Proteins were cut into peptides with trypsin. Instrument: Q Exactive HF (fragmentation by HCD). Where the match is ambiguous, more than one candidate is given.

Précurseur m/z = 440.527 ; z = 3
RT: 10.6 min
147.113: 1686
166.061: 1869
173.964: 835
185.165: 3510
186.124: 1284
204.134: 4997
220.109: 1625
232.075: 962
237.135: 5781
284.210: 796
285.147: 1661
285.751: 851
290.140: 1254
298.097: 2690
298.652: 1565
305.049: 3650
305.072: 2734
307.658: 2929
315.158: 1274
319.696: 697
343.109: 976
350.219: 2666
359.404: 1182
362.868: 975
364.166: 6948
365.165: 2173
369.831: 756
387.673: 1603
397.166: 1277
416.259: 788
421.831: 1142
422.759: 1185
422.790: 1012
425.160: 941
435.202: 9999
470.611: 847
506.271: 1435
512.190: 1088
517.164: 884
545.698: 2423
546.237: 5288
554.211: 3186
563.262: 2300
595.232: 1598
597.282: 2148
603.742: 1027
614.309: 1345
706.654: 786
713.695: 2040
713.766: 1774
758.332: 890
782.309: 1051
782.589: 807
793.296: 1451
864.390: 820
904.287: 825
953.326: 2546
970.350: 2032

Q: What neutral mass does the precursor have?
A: Neutral mass: 1318.559 Da; formula: (m/z − 1.00728) × 3.

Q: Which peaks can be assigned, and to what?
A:
147.113 y1 +K
204.134 y2 +G
364.166 y3 +C[Carbamidomethyl]
435.202 y4 +A
563.262 y5 +Q
970.350 y8 +C[Carbamidomethyl]SC[Carbamidomethyl]
554.211 y9^2+ +H
603.742 y10^2+ +V
350.219 b3 +IVH
597.282 b5 +C[Carbamidomethyl]S
186.124 y2-H2O
546.237 y5-NH3
793.296 y7-NH3
953.326 y8-NH3
545.698 y9-NH3^2+
595.232 y10-NH3^2+
290.140 b5-H2O^2+
185.165 a2
232.075 internal-AC[Carbamidomethyl]
237.135 internal-VH
298.097 internal-HC[Carbamidomethyl]
397.166 internal-VHC[Carbamidomethyl]

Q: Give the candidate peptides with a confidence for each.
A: IVHC[Carbamidomethyl]SC[Carbamidomethyl]QAC[Carbamidomethyl]GK, probability 0.99

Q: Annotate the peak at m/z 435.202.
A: The annotation at m/z 435.202 is y4, which stands for the last 4 residues (ACGK), charge 1+.

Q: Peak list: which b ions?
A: b3 and b5.

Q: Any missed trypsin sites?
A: None.